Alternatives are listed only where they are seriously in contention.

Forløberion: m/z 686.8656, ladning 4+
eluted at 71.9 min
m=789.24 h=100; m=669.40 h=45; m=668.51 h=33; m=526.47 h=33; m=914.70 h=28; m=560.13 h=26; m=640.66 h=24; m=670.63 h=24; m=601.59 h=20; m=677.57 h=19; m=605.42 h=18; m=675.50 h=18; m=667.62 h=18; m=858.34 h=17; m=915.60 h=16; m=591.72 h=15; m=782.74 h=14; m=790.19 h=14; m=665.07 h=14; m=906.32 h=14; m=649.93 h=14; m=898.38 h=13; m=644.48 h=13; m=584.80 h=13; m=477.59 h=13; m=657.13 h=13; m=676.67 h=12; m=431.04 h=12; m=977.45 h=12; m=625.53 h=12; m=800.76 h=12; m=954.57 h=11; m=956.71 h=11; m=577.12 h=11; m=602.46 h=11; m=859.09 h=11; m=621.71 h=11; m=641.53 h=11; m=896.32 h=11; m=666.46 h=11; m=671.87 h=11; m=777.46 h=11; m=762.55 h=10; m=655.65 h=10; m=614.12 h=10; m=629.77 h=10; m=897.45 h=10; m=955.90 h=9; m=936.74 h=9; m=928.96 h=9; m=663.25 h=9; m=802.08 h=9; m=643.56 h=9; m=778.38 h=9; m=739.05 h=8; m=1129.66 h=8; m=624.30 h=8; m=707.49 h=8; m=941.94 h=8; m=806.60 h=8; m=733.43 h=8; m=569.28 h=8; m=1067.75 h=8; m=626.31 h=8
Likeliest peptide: not identified

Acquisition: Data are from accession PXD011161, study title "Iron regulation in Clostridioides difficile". The sample under study is from Clostridioides difficile 050-P50-2011. The sample: material: cells (cytoplasmic proteome); genotype: wild type; treatment: high iron; dose: 15 µM iron; time: exponential growth phase; medium: Clostridium difficile minimal medium (CDMM). Proteolysis was carried out with trypsin. Note that the data were acquired on LTQ Orbitrap Elite with CID fragmentation. Fragments were measured at unit resolution, so match them within 0.5 m/z.